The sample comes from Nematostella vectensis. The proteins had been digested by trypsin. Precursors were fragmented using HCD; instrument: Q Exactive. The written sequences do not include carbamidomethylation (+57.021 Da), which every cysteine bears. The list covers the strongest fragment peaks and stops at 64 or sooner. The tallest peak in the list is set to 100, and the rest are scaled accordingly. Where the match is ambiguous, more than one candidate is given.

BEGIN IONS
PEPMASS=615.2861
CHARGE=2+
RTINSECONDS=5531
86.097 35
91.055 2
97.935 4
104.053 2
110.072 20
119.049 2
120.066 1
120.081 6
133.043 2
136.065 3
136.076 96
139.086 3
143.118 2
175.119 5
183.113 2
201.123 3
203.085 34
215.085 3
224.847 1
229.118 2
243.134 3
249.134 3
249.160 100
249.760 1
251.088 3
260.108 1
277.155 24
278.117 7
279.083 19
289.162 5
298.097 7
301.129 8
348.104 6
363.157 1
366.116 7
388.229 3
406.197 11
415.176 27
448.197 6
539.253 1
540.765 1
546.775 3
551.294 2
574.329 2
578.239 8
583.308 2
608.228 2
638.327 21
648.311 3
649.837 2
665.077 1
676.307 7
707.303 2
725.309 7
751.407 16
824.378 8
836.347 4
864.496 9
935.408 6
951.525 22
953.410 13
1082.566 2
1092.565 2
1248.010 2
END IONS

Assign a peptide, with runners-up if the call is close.
YIEVFYHCV, secure, 99%

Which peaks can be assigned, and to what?
immonium L/I 86.097
immonium H 110.072
immonium F 120.081
immonium C(cam) 133.043
immonium Y 136.076
internal EV-CO 201.123
internal EV 229.118
internal IE 243.134
a2 249.160
y2-H2O 260.108
b2 277.155
y2 278.117
internal HC 298.097
internal YH 301.129
y5²⁺ 363.157
b3 406.197
y3 415.176
internal FYH 448.197
internal EVFY 539.253
y4 578.239
internal FYHC 608.228
y5 725.309
y6 824.378
y7-H2O 935.408
y7 953.410